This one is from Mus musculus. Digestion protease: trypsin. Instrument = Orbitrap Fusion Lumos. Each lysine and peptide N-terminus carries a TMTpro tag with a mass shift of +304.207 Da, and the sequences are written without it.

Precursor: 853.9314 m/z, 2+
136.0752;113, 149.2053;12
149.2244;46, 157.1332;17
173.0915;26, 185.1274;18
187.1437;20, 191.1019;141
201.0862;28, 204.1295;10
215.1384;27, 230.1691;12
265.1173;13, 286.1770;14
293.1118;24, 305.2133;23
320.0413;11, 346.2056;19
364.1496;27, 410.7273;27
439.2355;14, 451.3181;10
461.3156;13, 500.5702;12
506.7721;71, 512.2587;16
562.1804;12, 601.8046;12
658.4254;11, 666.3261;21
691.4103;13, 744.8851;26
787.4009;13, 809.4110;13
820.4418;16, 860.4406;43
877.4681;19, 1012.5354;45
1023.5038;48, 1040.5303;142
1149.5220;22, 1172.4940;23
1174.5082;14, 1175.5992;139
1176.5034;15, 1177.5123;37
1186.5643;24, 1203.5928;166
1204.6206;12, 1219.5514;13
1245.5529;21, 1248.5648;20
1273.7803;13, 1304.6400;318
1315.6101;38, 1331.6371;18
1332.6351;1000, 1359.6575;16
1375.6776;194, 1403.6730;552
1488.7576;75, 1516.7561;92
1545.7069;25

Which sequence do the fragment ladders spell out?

Precursor m/z 853.9314 at 2+ works out to 1705.848 Da neutral mass.

Start at 1.007 (a proton) and follow the b series from the N-terminus:
b1 461.3156: +460.3083 = R with the terminal +304.21
b3 691.4103: +230.0947 = a gap that fits E + T, or M + V (order open)
b4 820.4418: +129.0315 = E
b5 877.4681: +57.0263 = G
b6 1040.5303: +163.0622 = Y
b7 1203.5928: +163.0625 = Y
b8 1332.6351: +129.0423 = E
b9 1403.6730: +71.0379 = A
b10 1516.7561: +113.0831 = L/I
Remainder from the last b ion to MH+ minus water: 172.09 = a gap that fits A + T (order open)

So far the sequence reads R[230.0947]EGYYEAL[172.09], with masses in place of the unread parts. Each L may be isoleucine.

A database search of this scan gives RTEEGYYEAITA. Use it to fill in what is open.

230.0947 = TE (calculated 230.090)
172.09 = TA (calculated 172.085)
The peptide's calculated mass is 1705.848 Da.

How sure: 99%
Annotation: b8 (1332.6351), b9 (1403.6730), a8 (1304.6400), a9 (1375.6776), b7 (1203.5928), b6 (1040.5303), y2 (191.1019), a7 (1175.5992), imm. Y (136.0752), b10 (1516.7561), a10 (1488.7576), b6-17 (1023.5038), a6 (1012.5354), b5-17 (860.4406), b8-17 (1315.6101), internal EA (201.0862), internal YEA (364.1496), internal IT (215.1384), y2-18 (173.0915), internal YE (293.1118), b7-17 (1186.5643), cleaved tag (305.2133), internal IT-28 (187.1437), b5 (877.4681), internal AI (185.1274), internal AI-28 (157.1332), b6-17^2+ (512.2587), b4 (820.4418), y3-18 (286.1770), b3 (691.4103), b1 (461.3156), b11^2+ (809.4110), internal YE-28 (265.1173)